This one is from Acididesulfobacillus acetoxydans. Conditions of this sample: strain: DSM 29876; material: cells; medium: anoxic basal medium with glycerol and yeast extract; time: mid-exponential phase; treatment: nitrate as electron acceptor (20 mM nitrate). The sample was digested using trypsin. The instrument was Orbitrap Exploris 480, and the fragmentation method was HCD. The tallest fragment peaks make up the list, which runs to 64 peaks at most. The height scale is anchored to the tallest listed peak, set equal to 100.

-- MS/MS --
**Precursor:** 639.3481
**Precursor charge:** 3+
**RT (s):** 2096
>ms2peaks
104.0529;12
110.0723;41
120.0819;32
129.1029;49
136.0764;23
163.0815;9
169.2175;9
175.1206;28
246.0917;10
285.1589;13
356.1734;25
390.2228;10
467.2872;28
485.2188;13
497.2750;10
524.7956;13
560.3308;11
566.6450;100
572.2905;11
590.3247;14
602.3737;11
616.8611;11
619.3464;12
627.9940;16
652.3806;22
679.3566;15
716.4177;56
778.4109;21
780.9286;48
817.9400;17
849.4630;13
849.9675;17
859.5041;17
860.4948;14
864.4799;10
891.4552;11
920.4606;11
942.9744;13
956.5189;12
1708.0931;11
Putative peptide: FAHEQALADFLTAAVRR
Match confidence: very high, 99%
Calculated monoisotopic mass: 1915.0064 Da
Intensity explained: 56%
Bonds covered: 9 of 16
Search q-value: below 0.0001
Taxon: Acididesulfobacillus acetoxydans
Residues the ladder does not order: L7-A8, F10-R16
Matched peaks: H immonium at 110.0723 | F immonium at 120.0819 | y1 at 175.1206 | b3 at 356.1734 | y8^2+ at 467.2872 | b4 at 485.2188 | y9^2+ at 524.7956 | y15^3+ at 566.6450 | y16^3+ at 590.3247 | y11^2+ at 616.8611 | y12^2+ at 652.3806 | y13^2+ at 716.4177 | y14^2+ at 780.9286 | y15^2+ at 849.4630 | y15^2+ iso1 at 849.9675